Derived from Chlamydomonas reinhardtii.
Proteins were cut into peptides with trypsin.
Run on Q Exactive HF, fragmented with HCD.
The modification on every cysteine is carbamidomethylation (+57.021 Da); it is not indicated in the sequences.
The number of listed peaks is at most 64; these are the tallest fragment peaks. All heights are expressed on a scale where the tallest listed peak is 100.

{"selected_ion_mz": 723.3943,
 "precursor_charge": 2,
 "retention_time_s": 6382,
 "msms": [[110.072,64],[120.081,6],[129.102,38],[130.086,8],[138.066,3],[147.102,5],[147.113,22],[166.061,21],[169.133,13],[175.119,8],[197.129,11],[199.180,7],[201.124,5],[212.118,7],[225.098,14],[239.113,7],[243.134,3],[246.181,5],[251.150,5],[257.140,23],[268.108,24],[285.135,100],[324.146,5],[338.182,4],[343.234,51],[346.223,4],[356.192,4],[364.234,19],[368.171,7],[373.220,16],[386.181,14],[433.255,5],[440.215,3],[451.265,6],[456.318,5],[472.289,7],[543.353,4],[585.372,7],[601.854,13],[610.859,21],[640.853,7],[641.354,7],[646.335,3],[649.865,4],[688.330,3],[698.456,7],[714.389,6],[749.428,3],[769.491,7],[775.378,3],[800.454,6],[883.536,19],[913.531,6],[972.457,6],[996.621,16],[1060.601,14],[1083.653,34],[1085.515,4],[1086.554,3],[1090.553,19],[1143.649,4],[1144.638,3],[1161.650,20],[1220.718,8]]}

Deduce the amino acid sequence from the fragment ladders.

Neutral precursor mass: 1444.774 Da, from m/z 723.3943 at charge 2+.

With water plus a proton (19.018) as the starting point, the y ladder from the C-terminus reads:
y1 147.113: +128.095 = K
y2 246.181: +99.068 = V
y3 343.234: +97.053 = P
y4 456.318: +113.084 = L/I
y5 543.353: +87.035 = S
y7 800.454: +257.101 = perhaps A + W, or C(+57.02) + P, or E + Q (order unknown)
y8 913.531: +113.077 = L/I
y9 1060.601: +147.070 = F
y10 1161.650: +101.049 = T
Delta (MH+ - last y): 284.13 = perhaps F + H (order unknown)

The b ions, taken from the N-terminus, build up from a proton (1.007):
b2 285.135: +284.128 = perhaps F + H (order unknown)
b3 386.181: +101.046 = T
b5 646.335: +260.154 = perhaps F + L/I (order unknown)
b6 775.378: +129.043 = E

From b 775.378, y 543.353 and the neutral mass: 128.06 = Q

Sequence with mass gaps: (284.128 Da)TFLEQSLPVK. L stands for leucine or isoleucine, which have the same mass.

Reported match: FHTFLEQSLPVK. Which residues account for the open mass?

284.128 = FH (calculated 284.127)
Whole peptide: calculated 1444.771 Da, measured 1444.774.

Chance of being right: 99%
Fragment annotation:
- y1, 147.113
- y2, 246.181
- y3, 343.234
- y4, 456.318
- y5, 543.353
- y7, 800.454
- y8, 913.531
- y9, 1060.601
- y10, 1161.650
- y11^2, 649.865
- b2, 285.135
- b3, 386.181
- b5, 646.335
- b6, 775.378
- y1-H2O, 129.102
- y1-NH3, 130.086
- y10-H2O, 1143.649
- y11-H2O^2, 640.853
- b3-H2O, 368.171
- b8-H2O, 972.457
- a2, 257.140
- parent-H2O^2, 714.389
- internal PV-CO, 169.133
- internal PV, 197.129
- internal SL, 201.124
- internal HT, 239.113
- internal LE, 243.134
- Imm-H, 110.072
- Imm-F, 120.081
- y11-H2O^2+i, 641.354
Another precursor seems to contribute: ILHSINALLVPTR [z=2] - y1 175.119, b3 364.234, y3 373.220, b4 451.265, y4 472.289, y5 585.372, y6 698.456, b7 749.428, y7 769.491, y8 883.536, y9 996.621, y10 1083.653, y11 1220.718